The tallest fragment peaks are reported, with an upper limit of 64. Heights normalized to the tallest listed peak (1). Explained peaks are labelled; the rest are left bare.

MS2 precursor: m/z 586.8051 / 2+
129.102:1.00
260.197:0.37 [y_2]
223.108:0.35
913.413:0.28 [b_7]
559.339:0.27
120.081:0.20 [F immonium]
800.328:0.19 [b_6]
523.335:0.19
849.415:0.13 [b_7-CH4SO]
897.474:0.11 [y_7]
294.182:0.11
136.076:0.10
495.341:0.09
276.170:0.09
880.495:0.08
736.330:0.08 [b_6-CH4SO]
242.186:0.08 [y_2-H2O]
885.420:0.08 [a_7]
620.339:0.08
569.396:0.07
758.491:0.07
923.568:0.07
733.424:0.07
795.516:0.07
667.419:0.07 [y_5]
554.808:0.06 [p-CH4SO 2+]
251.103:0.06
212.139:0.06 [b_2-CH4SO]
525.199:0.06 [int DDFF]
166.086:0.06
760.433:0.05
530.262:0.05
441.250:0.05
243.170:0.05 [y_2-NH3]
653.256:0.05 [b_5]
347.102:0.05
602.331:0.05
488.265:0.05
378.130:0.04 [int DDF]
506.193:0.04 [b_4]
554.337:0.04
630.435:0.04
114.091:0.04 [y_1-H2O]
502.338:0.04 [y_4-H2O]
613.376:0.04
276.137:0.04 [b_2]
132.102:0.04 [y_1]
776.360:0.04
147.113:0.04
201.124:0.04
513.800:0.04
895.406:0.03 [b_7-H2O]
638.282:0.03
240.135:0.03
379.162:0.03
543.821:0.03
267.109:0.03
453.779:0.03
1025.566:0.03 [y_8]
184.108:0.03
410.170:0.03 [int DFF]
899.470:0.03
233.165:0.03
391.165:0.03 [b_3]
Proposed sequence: M[+15.9949]KDDFFIKI
Confidence: 0.99
Elemental formula: C55H85N11O15S
Theoretical neutral mass: 1171.5947 Da
Error: +0.8 ppm
Matched intensity: 38%
Protein match: Phosphatidylinositol transfer protein beta isoform (PITPNB, P48739)
Residues: 103-111
Protein's organism: Homo sapiens
Residues the ladder does not order: none
Apparently also in the isolation window: SYQKLLFKF, charge 2, m/z 587.34; its peaks: y_1 166.086, b_2 251.103, y_2 294.182, b_3 379.162, y_3 441.250, y_4 554.337, b_5 620.339, b_6 733.424, y_6 795.516, b_7 880.495, y_7 923.568

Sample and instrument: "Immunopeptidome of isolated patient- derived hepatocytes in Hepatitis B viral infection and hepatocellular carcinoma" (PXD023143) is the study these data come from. Source organism: Homo sapiens. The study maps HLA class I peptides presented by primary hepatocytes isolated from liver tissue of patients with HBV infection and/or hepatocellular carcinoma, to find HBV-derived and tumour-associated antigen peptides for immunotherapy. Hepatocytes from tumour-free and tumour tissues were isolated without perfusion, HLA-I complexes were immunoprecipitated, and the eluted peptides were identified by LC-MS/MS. Sample details: extract: HLA-I bound peptides (immunoprecipitation). Proteolytic digestion was not part of the sample preparation. Acquired on Orbitrap Fusion Lumos with HCD.